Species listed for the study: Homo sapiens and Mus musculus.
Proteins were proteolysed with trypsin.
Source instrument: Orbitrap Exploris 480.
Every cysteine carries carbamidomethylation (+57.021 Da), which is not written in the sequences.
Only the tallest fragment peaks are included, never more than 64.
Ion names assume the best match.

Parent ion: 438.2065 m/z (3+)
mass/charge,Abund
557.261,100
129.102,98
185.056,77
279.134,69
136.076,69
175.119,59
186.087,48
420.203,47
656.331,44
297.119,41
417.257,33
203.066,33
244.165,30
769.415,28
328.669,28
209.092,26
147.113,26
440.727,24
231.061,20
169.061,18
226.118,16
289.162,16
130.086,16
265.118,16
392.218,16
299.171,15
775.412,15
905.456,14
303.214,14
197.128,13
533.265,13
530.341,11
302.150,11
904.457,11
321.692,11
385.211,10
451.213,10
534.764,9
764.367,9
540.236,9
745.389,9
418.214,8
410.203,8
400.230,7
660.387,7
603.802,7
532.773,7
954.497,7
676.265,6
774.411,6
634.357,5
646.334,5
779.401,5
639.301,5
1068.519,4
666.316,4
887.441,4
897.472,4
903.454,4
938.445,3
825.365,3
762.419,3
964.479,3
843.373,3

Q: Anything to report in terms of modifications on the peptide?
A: No, none.

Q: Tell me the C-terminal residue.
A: Residue: arginine (R).

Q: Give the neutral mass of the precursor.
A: 1311.598 Da, calculated as (m/z − 1.00728) × 3.

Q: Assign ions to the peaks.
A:
y1	175.119
y2	289.162
y3	420.203
y4	557.261
y4++	279.134
y5	656.331
y5++	328.669
y6	769.415
y6++	385.211
y7	897.472
y8	954.497
b2	231.061
y4-NH3	540.236
y5-NH3	639.301
y7-NH3++	440.727
y9-NH3++	533.265
a2	203.066
internal-GQL	299.171

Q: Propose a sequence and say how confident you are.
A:
* DDQGQLVHMNR: 99%